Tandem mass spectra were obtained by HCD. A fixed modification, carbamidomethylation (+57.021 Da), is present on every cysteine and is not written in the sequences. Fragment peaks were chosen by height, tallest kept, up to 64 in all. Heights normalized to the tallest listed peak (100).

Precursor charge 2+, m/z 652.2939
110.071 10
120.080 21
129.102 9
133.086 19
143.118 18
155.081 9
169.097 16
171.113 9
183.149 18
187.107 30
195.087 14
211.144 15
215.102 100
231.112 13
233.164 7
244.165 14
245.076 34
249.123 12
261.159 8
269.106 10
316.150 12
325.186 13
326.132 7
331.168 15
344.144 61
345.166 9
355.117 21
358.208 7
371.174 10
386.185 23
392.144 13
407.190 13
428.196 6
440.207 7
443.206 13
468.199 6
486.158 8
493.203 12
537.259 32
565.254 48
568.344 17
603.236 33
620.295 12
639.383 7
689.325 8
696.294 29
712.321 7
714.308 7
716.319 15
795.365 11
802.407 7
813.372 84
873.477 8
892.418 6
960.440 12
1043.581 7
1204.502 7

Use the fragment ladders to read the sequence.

The 2+ precursor at m/z 652.2939 corresponds to a neutral mass of 1302.573 Da.

Stepping through the y ions from the C-terminus, beginning from water plus a proton (19.018):
y2 249.123: +230.105 = a mass that would fit E + T, or M + V
y3 386.185: +137.062 = H
y4 443.206: +57.021 = G
y5 603.236: +160.030 = C(+57.02)
y6 716.319: +113.083 = L/I
y7 813.372: +97.053 = P
y8 960.440: +147.068 = F
y10 1204.502: +244.062 = a mass that would fit D + E
MH+ - last y ion: 99.08 = V

b fragments, read from the N-terminus, starting with one proton (1.007):
b2 215.102: +214.095 = a mass that would fit D + V
b3 344.144: +129.042 = E

Between the cleavages of b 215.102 and y 1204.502, by the precursor mass: 115.02 = D

From these steps alone: VDEFPLCGH[230.105 Da]. Each L may be isoleucine.

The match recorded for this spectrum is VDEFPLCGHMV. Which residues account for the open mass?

- MV: calculated 230.109, observed 230.105
Calculated mass 1302.574 Da; observed 1302.573 Da.

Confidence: 0.99
Peak annotations:
imm(H)	110.071
imm(F)	120.080
internal-PL-CO	183.149
a2	187.107
internal-GH	195.087
internal-PL	211.144
b2	215.102
internal-DE	245.076
y2	249.123
internal-HM	269.106
a3	316.150
b3-H2O	326.132
b3	344.144
internal-CGH	355.117
internal-FPL	358.208
internal-PLC	371.174
y3	386.185
internal-DEF	392.144
y7++	407.190
internal-PLCG	428.196
y4	443.206
internal-LCGH	468.199
internal-CGHM	486.158
internal-PLCGH	565.254
y5	603.236
internal-PLCGHM	696.294
y6	716.319
y7	813.372
y8	960.440
y10	1204.502